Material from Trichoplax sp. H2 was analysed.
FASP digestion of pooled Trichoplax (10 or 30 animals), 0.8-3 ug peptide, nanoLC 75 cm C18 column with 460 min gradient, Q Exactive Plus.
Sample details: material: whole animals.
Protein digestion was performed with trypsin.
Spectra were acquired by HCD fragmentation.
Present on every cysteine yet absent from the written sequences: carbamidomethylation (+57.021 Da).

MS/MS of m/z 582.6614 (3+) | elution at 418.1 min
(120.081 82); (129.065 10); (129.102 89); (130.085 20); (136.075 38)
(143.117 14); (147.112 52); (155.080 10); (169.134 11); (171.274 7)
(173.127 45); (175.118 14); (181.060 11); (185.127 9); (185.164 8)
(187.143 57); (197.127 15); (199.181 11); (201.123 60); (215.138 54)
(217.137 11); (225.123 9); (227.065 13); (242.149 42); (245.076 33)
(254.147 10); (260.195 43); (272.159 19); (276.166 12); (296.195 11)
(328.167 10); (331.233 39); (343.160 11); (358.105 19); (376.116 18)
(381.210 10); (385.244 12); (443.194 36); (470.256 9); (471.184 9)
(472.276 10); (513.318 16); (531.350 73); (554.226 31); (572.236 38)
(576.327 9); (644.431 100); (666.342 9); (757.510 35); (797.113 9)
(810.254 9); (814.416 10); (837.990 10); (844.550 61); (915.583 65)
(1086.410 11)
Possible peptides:
1. EDMITLQASLLSLALK, almost certain
Theoretical neutral mass: 1744.9645 Da; Mass error: -1.2 ppm; Matched intensity: 70%; Cleavages seen: 10 of 15; Order taken from the database: E1-D2, I4-Q7, S12-L13
Ion assignments: 147.112 is y1 | 260.195 is y2 | 331.233 is y3 | 531.350 is y5 | 644.431 is y6 | 757.510 is y7 | 844.550 is y8 | 915.583 is y9 | 245.076 is b2 | 376.116 is b3 | 129.102 is y1-H2O | 130.085 is y1-NH3 | 513.318 is y10-H2O²⁺ | 227.065 is b2-H2O | 358.105 is b3-H2O | 471.184 is b4-H2O | 572.236 is b5-H2O | 173.127 is internal-SL-CO | 185.127 is internal-LA | 187.143 is internal-IT-CO | 197.127 is internal-IT-H2O | 201.123 is internal-SL | 215.138 is internal-IT | 242.149 is internal-LQ | 254.147 is internal-ASL-H2O | 272.159 is internal-ASL | 385.244 is internal-ASLL